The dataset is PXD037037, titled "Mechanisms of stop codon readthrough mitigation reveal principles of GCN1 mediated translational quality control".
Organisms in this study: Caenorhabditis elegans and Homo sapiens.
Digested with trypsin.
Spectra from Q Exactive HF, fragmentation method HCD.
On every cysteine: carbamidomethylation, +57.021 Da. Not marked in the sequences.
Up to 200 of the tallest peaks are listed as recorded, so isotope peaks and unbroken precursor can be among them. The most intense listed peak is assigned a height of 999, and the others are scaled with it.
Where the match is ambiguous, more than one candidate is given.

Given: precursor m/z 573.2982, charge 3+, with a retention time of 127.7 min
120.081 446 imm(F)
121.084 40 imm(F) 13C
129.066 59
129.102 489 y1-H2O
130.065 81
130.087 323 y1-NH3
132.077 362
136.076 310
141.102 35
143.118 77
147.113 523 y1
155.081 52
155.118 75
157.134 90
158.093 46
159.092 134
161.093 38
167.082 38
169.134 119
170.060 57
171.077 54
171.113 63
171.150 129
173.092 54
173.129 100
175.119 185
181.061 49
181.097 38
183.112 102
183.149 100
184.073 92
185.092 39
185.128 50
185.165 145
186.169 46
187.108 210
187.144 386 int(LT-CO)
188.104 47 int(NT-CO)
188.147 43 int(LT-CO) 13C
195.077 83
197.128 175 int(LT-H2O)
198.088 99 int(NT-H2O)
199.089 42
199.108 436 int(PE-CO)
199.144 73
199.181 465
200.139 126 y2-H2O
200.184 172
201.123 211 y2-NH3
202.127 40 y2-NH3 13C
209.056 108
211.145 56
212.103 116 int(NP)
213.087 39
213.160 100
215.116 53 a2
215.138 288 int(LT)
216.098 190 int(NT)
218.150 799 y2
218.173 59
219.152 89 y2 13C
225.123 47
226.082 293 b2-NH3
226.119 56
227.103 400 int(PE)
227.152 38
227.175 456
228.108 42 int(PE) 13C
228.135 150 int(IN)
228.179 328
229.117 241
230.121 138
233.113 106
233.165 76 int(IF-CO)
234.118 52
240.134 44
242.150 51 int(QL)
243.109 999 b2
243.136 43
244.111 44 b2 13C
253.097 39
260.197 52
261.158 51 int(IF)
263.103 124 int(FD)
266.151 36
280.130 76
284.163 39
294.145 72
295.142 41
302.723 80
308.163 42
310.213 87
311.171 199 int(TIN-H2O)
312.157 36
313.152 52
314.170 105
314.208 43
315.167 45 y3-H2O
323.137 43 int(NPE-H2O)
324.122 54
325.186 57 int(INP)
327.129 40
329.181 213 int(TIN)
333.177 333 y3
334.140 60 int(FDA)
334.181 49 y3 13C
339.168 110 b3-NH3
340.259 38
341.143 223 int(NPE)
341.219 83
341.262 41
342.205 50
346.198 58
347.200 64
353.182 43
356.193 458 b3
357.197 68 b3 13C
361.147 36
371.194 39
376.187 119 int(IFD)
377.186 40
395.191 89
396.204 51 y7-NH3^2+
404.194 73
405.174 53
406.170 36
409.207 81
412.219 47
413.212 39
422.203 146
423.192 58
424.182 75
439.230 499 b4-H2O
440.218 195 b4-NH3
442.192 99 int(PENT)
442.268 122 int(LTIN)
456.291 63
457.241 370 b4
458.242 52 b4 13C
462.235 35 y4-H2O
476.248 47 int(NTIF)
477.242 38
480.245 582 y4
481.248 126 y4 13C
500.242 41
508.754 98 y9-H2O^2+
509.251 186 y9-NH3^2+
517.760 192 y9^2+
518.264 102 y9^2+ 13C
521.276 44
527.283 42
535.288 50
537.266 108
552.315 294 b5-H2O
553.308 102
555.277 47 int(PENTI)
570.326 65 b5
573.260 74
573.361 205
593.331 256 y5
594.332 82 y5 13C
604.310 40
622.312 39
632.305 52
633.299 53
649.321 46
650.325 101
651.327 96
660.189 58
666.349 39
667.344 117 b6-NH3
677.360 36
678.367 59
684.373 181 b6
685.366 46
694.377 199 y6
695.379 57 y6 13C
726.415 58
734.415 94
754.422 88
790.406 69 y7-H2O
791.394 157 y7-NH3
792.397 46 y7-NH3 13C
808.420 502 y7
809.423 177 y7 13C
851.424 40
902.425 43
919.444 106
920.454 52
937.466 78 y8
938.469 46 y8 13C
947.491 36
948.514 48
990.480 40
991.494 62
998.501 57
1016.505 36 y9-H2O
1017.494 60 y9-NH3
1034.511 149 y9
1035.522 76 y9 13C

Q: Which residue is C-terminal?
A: K (lysine).

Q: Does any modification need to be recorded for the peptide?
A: Negative.

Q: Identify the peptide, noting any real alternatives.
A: NQLTINPENTIFDAK - 99%

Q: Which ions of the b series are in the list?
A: b2, b3, b4, b5 and b6.

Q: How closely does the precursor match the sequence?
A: Computed m/z 573.2967, giving +2.6 ppm error.

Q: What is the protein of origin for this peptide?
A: Heat shock 70 kDa protein C (hsp-3, P27420, Caenorhabditis elegans), residues 88 to 102 (shared; other genes: 1).